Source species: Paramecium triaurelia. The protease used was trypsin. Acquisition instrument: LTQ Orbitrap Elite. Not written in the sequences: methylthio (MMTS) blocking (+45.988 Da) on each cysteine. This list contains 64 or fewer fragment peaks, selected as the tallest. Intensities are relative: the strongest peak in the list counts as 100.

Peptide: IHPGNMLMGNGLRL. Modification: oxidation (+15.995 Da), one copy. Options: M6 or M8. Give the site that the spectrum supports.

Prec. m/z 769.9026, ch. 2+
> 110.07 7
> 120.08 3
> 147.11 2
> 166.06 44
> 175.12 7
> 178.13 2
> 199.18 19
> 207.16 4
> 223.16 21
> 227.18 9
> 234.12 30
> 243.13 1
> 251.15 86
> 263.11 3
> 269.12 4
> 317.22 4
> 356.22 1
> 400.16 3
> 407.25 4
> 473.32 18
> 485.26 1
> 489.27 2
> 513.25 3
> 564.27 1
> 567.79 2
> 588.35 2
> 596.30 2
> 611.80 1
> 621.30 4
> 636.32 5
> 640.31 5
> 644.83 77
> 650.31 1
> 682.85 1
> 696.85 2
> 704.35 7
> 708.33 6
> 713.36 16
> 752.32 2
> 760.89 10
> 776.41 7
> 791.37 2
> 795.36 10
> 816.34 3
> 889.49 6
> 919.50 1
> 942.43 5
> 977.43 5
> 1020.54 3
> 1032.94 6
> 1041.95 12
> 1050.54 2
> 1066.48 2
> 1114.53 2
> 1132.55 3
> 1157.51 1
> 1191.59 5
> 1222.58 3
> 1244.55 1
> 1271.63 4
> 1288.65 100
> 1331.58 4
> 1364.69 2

The residue carrying it is M8: IHPGNMLM[Oxidation]GNGLRL. The fragment evidence, b6 at 650.31, y7 at 776.41 and y8 at 889.49, agrees with M8 but not with M6.

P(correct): 0.99
Assignments: immonium H (110.07) | a2 (223.16) | b2 (251.15) | internal PGN (269.12) | internal PGNM (400.16) | internal PGNML (513.25) | y10^2 (567.79) | y11^2 (596.30) | y12-NH3^2 (636.32) | y12^2 (644.83) | b6 (650.31) | b13^2 (704.35) | y13^2 (713.36) | precursor-H2O^2 (760.89) | y7 (776.41) | y8 (889.49) | y9 (1020.54) | y11 (1191.59) | y12-NH3 (1271.63) | y12 (1288.65)